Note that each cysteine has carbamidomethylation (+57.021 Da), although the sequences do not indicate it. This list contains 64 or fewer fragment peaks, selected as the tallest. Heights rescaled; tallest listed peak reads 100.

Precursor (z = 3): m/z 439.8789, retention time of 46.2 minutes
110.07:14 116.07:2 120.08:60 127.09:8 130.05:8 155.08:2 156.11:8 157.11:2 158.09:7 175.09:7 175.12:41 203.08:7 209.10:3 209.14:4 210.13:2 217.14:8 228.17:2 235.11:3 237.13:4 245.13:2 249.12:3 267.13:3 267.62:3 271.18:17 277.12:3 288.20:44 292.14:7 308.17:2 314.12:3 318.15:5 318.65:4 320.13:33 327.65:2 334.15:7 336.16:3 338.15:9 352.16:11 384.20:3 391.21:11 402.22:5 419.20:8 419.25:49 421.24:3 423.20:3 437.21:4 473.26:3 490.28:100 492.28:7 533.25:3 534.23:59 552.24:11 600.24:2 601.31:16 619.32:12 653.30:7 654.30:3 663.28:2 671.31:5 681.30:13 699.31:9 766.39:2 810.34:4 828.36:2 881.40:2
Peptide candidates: {"Q(+0.98)AHVDFEAMLR": "99%"}
Modifications: deamidation on Q1; Error: -2.6 ppm; Taxon: Homo sapiens; Observed mass: 1316.615 Da; Order not fixed by the main ion series: Q1-H3
Identified fragments:
ion	m/z
imm. H	110.07
imm. F	120.08
y1-H2O	157.11
y1-NH3	158.09
int(AM-CO)	175.09
y1	175.12
int(AM)	203.08
int(AH)	209.10
y3++	210.13
int(ML-CO)	217.14
y4-NH3++	237.13
int(ML)	245.13
int(FE-CO)	249.12
b5-H2O++	267.62
y2-NH3	271.18
int(FE)	277.12
y2	288.20
int(AHV)	308.17
b3-H2O	320.13
b3	338.15
int(HVD)	352.16
y3-NH3	402.22
b4-H2O	419.20
y3	419.25
int(AHVD)	423.20
b4	437.21
y4-NH3	473.26
y4	490.28
b5-H2O	534.23
b5	552.24
y5-H2O	601.31
y5	619.32
a6	671.31
b6-H2O	681.30
b6	699.31
y6	766.39
b7-H2O	810.34
b7	828.36

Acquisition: organism=Homo sapiens. The enzyme used for digestion was trypsin. Tandem mass spectra were obtained by HCD.